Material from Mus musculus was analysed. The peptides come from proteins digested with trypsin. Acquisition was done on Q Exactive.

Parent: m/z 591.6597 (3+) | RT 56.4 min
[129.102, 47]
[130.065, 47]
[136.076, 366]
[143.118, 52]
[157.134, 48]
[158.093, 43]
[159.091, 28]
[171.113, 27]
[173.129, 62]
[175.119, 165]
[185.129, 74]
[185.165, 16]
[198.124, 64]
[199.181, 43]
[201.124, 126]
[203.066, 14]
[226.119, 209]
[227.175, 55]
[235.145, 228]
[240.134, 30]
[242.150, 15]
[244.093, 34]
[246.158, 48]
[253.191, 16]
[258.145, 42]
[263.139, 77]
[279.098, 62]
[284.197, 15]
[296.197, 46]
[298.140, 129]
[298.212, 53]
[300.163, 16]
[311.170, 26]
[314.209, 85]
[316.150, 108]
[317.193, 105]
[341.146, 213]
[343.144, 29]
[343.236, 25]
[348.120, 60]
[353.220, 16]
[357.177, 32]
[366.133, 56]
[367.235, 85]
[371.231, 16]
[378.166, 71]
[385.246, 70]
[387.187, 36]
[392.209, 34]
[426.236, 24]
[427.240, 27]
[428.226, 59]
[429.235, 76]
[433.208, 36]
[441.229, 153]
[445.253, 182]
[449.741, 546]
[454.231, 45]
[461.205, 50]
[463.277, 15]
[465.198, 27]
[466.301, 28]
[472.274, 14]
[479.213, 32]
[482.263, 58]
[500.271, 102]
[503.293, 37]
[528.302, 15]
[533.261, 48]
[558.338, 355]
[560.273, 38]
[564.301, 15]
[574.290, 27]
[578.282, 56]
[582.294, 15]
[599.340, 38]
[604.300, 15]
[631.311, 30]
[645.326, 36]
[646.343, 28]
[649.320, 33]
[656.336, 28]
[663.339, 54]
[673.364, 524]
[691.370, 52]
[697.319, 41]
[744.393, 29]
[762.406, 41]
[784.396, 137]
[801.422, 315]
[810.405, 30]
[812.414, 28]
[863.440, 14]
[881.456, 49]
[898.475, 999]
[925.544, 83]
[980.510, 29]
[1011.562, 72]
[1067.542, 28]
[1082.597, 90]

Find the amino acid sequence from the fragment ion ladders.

For the precursor at m/z 591.6597 in charge state 3+, the neutral mass is 1771.957 Da.

Stepping through the y ions from the C-terminus, beginning from water plus a proton (19.018):
y1 175.119: +156.101 = R
y2 246.158: +71.039 = A
y3 317.193: +71.035 = A
y4 445.253: +128.060 = Q
y5 558.338: +113.085 = L/I
y6 673.364: +115.026 = D
y7 801.422: +128.058 = Q
y8 898.475: +97.053 = P
y9 1011.562: +113.087 = L/I
y10 1082.597: +71.035 = A
Spacing between the final y ion and MH+: 690.37 = an unassigned stretch

b series from the N-terminal end, starting value H+ (1.007):
b2 263.139: +262.132 = a gap that could be V + Y
b3 378.166: +115.027 = D
b4 465.198: +87.032 = S
b5 578.282: +113.084 = L/I
b6 691.370: +113.088 = L/I
b7 762.406: +71.036 = A

Combined: [262.132 Da]DSLLALPQDLQAAR. These steps give only the mass of each gap. Any L could be I.

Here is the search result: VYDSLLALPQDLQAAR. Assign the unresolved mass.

VY weighs 262.132, for the gap of 262.132.
The peptide's calculated mass is 1771.947 Da.

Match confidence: confident
What each peak is: immonium Y (136.076) | internal-LA-CO (157.134) | y1-NH3 (158.093) | internal-SL-CO (173.129) | y1 (175.119) | internal-LA (185.129) | internal-PQ-CO (198.124) | internal-LL-CO (199.181) | internal-SL (201.124) | internal-DS (203.066) | internal-PQ (226.119) | internal-LL (227.175) | a2 (235.145) | internal-LQ (242.150) | internal-QD (244.093) | y2 (246.158) | b2 (263.139) | internal-YD (279.098) | internal-SLL-H2O (296.197) | internal-DSL-H2O (298.140) | internal-LLA (298.212) | y3-NH3 (300.163) | internal-SLL (314.209) | internal-DSL (316.150) | y3 (317.193) | internal-PQD (341.146) | internal-YDS-H2O (348.120) | internal-QDL (357.177) | internal-YDS (366.133) | b3 (378.166) | internal-SLLA (385.246) | y7-H2O(2+) (392.209) | y4-H2O (427.240) | y4-NH3 (428.226) | internal-DSLL (429.235) | y8-NH3(2+) (441.229) | y4 (445.253) | y8(2+) (449.741) | internal-LPQD (454.231) | b4 (465.198) | internal-YDSL (479.213) | y5 (558.338) | b5-H2O (560.273) | b5 (578.282) | y6-NH3 (656.336) | y6 (673.364) | b6 (691.370) | b7-H2O (744.393) | b7 (762.406) | y7-NH3 (784.396) | y7 (801.422) | y8-NH3 (881.456) | y8 (898.475) | y9 (1011.562) | y10 (1082.597)